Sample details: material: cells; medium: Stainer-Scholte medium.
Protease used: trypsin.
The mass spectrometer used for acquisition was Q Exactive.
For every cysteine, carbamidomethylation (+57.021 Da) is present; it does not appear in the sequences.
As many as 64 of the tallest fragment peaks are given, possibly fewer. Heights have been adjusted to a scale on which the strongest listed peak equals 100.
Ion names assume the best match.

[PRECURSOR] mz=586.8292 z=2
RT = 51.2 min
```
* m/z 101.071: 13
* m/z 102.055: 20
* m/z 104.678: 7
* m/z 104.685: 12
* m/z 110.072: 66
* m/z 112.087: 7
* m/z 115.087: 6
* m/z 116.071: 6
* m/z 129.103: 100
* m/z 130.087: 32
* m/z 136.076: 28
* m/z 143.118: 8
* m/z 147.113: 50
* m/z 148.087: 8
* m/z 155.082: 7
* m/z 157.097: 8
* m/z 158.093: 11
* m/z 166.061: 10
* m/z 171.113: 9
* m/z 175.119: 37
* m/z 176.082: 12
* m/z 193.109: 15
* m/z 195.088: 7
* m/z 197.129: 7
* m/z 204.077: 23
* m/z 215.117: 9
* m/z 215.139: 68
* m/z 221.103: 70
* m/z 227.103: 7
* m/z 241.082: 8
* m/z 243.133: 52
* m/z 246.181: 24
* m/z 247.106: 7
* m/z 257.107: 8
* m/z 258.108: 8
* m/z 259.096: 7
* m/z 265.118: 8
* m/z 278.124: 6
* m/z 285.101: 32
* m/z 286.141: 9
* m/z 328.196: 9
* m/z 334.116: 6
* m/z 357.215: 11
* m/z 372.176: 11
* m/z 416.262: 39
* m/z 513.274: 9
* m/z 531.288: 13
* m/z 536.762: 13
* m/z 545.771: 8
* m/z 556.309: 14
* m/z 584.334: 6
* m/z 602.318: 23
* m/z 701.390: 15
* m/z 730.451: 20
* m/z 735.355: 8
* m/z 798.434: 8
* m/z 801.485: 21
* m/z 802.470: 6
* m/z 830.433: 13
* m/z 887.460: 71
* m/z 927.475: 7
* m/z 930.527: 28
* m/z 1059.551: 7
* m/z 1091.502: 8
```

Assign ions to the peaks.
* 147.113 = y1 +K
* 246.181 = y2 +V
* 730.451 = y7
* 801.485 = y8 +A
* 930.527 = y9 +E
* 1059.551 = y10 +E
* 243.133 = b2 +LE
* 372.176 = b3 +E
* 798.434 = b8
* 927.475 = b9 +E
* 129.103 = y1-H2O
* 130.087 = y1-NH3
* 357.215 = y3-H2O
* 215.139 = a2
* 258.108 = internal EAG
* 328.196 = internal AGAK
* 102.055 = immonium E

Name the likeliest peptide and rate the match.
LEEAGAKVEVK
Match confidence: confident, 99%
Likely also present: M[Oxidation]HGEVADALGR (2+), giving y1 175.119, b2 285.101, y4 416.262, y5 531.288, y7 701.390, y8 830.433, y9 887.460